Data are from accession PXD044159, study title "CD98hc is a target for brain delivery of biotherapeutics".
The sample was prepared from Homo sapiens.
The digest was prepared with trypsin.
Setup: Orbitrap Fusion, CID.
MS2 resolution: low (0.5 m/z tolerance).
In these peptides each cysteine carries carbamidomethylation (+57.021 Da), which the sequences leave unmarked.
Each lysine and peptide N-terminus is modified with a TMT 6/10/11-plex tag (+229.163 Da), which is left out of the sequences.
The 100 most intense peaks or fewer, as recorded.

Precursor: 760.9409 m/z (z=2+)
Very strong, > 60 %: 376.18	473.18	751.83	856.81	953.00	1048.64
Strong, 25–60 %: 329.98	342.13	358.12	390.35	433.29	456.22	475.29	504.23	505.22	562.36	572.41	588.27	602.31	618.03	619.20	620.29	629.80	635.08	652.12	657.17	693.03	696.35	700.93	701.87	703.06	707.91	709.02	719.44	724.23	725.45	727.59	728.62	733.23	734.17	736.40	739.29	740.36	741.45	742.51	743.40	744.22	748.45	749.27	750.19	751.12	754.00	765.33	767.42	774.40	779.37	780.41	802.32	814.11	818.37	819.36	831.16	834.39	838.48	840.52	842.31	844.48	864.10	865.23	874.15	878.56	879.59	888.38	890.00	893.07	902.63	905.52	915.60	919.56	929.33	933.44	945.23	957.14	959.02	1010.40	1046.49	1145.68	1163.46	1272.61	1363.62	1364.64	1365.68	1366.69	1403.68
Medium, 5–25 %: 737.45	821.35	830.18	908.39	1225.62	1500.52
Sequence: QDETVMLVK (very strong, 99%)
Formula: C61[13C]8H119N13[15N]2O20S | Theoretical neutral mass: 1519.8686 Da | Cleavages seen: 8 of 8 | Source protein: Reticulon-4 (RTN4, Q9NQC3) | Residues: 760-768 | Observed mass: 1519.867 Da | Order taken from the database: none
Annotated peaks: 358.12 (b1), 376.18 (y1), 456.22 (b2-17), 473.18 (b2), 475.29 (y2), 588.27 (y3), 602.31 (b3), 719.44 (y4), 751.83 (parent-18^2), 774.40 (a5), 802.32 (b5), 818.37 (y5), 919.56 (y6), 933.44 (b6), 1046.49 (b7), 1048.64 (y7)